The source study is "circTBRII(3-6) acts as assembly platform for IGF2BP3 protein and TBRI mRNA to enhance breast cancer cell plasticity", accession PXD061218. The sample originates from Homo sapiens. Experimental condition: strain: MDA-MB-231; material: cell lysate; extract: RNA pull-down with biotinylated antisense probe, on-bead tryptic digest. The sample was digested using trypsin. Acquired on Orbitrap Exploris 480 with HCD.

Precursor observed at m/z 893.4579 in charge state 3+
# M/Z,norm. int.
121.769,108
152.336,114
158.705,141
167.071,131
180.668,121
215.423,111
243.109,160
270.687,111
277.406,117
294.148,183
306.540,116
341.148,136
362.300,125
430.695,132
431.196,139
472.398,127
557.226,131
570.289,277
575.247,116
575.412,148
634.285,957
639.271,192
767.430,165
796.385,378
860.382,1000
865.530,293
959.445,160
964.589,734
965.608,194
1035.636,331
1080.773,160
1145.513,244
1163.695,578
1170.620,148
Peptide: VLRPQVTAVAQQNQGEVPEPQDM(ox)K
Confidence in the match: good
Alternatives: none
PTMs: oxidation on M23
Molecular formula: C113H188N34O39S
Calculated mass: 2677.3494 Da
Precursor mass error: +0.9 ppm
Intensity explained: 71%
Bond coverage: 9 of 23
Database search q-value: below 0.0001
Residues whose order the peaks leave open: V1-A8, Q12-Q14, G15-E16, P18-E19, P20-D22, M23-K24
Assignments:
mz,ion
860.382,y7
634.285,y5
964.589,b9
1163.695,b11
796.385,y7-64
1035.636,b10
865.530,b8
570.289,y5-64
1145.513,y10
294.148,y2
767.430,b14^2
243.109,QN internal
959.445,y8
431.196,y7^2 13C
341.148,PQD internal
430.695,y7^2